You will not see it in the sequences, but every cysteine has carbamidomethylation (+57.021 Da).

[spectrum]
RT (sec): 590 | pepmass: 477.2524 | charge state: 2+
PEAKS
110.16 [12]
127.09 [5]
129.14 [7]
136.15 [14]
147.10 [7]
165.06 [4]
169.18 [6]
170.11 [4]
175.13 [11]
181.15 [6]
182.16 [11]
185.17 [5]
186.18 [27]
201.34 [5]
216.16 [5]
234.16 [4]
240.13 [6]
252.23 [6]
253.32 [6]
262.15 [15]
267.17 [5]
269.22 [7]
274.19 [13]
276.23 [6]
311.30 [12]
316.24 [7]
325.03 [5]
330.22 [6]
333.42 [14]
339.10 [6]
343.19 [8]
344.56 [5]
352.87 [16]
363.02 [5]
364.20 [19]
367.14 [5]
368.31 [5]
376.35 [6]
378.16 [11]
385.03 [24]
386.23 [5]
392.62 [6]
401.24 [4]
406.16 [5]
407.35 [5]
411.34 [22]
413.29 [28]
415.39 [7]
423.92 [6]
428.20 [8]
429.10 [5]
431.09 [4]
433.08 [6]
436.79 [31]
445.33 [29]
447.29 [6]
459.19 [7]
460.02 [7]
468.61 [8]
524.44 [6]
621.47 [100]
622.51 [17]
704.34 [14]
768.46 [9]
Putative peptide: ANM[Oxidation]PLHVR, almost certain
Modified residues: oxidation on M3
Chemical formula: C40H68N14O11S
Explained intensity: 42%
Backbone bonds with an ion: 6 of 7
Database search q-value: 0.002
Source protein: Partitioning defective 3 homolog (PARD3, Q8TEW0)
Order not shown by the fragments: A1-N2
Peaks accounted for: 175.13 = y(1) | 274.19 = y(2) | 411.34 = y(3) | 524.44 = y(4) | 621.47 = y(5) | 311.30 = y(5)^2 | 768.46 = y(6) | 385.03 = y(6)^2 | 186.18 = b(2) | 169.18 = b(2)-NH3 | 316.24 = b(3)-NH3 | 413.29 = b(4)-NH3 | 110.16 = Imm-H | 622.51 = y(5) 13C

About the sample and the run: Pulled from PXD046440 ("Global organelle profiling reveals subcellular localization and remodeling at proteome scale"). Organisms in this study: Homo sapiens and Human coronavirus OC43. The sample: strain: HEK293; material: cells. The peptides result from digestion with trypsin. Precursors were fragmented using HCD; instrument: Orbitrap Fusion Lumos. Expect fragment mass errors of up to 0.5 m/z.